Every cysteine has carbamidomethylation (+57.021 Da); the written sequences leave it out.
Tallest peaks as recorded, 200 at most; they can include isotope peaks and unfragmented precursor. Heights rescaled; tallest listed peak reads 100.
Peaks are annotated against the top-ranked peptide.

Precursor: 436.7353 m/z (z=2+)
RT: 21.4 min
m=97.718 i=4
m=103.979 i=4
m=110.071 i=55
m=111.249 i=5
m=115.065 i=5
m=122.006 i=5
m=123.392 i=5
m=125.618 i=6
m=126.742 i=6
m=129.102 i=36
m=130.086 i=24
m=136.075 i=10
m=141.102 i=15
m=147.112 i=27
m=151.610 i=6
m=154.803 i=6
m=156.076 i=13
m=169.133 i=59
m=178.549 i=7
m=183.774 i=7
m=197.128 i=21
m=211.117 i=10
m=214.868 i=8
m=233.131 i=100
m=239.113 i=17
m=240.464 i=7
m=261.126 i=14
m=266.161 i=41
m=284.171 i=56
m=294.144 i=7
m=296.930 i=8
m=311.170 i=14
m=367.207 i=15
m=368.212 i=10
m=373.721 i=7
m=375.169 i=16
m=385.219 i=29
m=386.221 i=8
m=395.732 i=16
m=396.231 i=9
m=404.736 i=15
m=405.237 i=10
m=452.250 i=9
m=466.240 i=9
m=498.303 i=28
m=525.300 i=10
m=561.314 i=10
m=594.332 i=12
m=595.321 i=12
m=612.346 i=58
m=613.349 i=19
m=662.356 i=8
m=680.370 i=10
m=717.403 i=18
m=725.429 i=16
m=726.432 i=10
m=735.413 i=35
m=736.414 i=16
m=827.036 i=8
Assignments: 110.07: imm(H); 129.10: y1-H2O; 130.09: y1-NH3; 147.11: y1; 197.13: b2-CH4SO; 211.12: internal TH-CO; 233.13: a2; 239.11: internal TH; 261.13: b2; 266.16: y2-H2O; 284.17: y2; 311.17: b3-CH4SO; 367.21: y3-H2O; 375.17: b3; 385.22: y3; 386.22: y3 isotope; 404.74: prec-CH4SO++; 405.24: prec-CH4SO++ isotope; 466.24: internal NLTH; 498.30: y4; 525.30: b5-CH4SO; 594.33: y5-H2O; 595.32: y5-NH3; 612.35: y5; 613.35: y5 isotope; 725.43: y6; 726.43: y6 isotope
Shortlist: {"M(+15.99)LNLTHK": "99%"}
PTMs: oxidation on M1
Formula: C37H65N11O11S
Theoretical neutral mass: 871.4586 Da
Error: -2.9 ppm
Organism: Flavobacterium johnsoniae
Precursor neutral mass: 871.456 Da
Stretches of unproven order: none

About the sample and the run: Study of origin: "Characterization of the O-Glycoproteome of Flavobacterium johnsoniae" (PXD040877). The specimen is from Flavobacterium johnsoniae UW101. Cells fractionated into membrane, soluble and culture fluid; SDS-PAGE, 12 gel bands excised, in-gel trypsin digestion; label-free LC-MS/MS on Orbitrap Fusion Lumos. Experimental condition: strain: UW101; extract: SDS-PAGE gel bands, trypsin digest. Proteolytic enzyme: trypsin. The experiment used Orbitrap Fusion Lumos as its mass spectrometer.